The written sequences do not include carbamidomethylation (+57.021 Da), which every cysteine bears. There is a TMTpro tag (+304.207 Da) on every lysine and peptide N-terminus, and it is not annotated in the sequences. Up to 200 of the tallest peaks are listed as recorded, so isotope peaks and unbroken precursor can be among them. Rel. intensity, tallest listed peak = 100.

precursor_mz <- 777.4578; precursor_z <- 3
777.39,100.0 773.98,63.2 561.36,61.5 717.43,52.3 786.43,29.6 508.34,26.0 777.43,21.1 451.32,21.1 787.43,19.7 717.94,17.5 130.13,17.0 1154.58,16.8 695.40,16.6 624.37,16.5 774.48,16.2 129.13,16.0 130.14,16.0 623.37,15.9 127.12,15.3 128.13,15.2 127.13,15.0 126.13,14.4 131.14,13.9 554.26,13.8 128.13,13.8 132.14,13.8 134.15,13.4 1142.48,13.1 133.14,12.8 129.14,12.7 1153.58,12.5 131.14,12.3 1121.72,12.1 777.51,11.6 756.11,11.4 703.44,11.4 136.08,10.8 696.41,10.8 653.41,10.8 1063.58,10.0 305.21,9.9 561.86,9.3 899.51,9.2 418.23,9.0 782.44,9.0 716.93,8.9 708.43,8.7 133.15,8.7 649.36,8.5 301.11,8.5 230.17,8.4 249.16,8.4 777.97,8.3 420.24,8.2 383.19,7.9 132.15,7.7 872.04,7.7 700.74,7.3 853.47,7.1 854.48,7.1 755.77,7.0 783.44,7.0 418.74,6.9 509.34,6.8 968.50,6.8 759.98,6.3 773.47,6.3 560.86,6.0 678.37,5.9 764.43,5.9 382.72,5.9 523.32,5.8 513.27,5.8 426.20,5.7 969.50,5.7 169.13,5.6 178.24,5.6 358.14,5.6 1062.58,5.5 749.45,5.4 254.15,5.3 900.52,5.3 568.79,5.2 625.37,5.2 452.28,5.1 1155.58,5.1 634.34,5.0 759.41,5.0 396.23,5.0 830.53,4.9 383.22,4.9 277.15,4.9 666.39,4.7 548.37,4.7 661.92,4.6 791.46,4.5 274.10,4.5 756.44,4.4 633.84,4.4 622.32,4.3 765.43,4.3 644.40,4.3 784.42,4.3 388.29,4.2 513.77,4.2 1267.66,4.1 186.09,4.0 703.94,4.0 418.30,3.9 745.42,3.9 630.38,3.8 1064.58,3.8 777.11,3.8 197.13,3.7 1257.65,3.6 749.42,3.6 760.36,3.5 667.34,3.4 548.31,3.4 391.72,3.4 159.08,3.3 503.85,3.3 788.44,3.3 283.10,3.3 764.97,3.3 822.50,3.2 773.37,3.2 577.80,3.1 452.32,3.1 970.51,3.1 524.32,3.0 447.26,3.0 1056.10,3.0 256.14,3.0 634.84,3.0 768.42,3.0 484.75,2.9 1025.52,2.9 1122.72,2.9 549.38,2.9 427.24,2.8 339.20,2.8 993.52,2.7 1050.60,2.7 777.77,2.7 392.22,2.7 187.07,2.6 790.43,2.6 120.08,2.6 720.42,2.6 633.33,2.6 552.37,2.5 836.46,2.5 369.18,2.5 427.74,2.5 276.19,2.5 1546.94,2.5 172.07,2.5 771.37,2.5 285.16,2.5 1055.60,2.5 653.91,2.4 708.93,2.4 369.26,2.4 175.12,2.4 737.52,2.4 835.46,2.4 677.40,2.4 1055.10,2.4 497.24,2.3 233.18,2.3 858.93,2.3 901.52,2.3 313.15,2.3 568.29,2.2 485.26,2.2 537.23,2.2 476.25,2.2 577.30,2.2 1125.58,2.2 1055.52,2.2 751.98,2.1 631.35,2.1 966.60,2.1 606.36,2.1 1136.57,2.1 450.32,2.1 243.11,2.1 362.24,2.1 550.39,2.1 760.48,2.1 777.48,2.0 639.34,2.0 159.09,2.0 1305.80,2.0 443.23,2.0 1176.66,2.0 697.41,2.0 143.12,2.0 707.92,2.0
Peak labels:
784.42 y8
737.52 b1 +K
369.26 b1 2+
503.85 b4 2+ +VGL
1121.72 b5 +D
561.36 b5 2+
1305.80 b7 +PS
653.41 b7 2+
717.43 b8 2+ +Q
1546.94 b9 +L
773.98 b9 2+
822.50 b10 2+ +P
872.04 b11 2+ +V
1050.60 b15 2+
513.27 y5-H2O
644.40 b7-H2O 2+
708.43 b8-H2O 2+
764.97 b9-H2O 2+
254.15 int(PVG)
283.10 int(GEN-H2O)
285.16 int(NGI)
301.11 int(GEN)
313.15 int(PSQ)
339.20 int(QLP)
358.14 int(GENG)
383.19 int(GLDP)
497.24 int(PVGEN)
554.26 int(PVGENG)
305.21 whole tag
126.13 reporter
127.12 reporter
127.13 reporter
128.13 reporter
128.13 reporter
129.13 reporter
129.14 reporter
130.13 reporter
130.14 reporter
131.14 reporter
131.14 reporter
132.14 reporter
132.15 reporter
133.14 reporter
133.15 reporter
134.15 reporter
561.86 b5 2+ isotope
653.91 b7 2+ isotope
708.93 b8-H2O 2+ isotope
717.94 b8 2+ isotope
774.48 b9 2+ isotope
1122.72 b5 isotope
Sequence: KVGLDPSQLPVGENGIV (confidence 99%)
PTMs: only the fixed ones | Formula: C92[13C]14H178N22[15N]4O31 | Monoisotopic mass: 2329.3502 Da | Precursor mass error: +0.6 ppm | Intensity explained: 39% | Protein: Methylthioribulose-1-phosphate dehydratase (APIP, Q96GX9) | Residues: 226-242 | Species: Homo sapiens | Residues whose order the peaks leave open: V2-L4, P6-S7, G12-G15, I16-V17
Probably mixed in: FATASADGQIYIYDGK, 3+, precursor 776.75. Ions: y1 451.32, y2 508.34, b2 523.32, y3 623.37, b3 624.37, b4 695.40, b5 782.44, y4 786.43, b6 853.47, y5 899.51, b7 968.50, b8 1025.52, y6 1062.58, b9 1153.58

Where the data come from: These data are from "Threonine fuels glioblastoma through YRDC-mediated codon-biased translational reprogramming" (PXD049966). The sample is from Homo sapiens. The study asks how threonine and the tRNA t6A-modifying enzyme YRDC support elevated translation in glioblastoma stem cells. Proteomes of patient-derived glioblastoma stem cells grown in control or threonine-altered medium were compared using multiplexed TMTpro labelling. Recorded for this sample: strain: GSC456; material: glioblastoma stem cells; health: glioblastoma; fraction: 04. The digestion used trypsin. Acquisition: HCD on Orbitrap Fusion Lumos.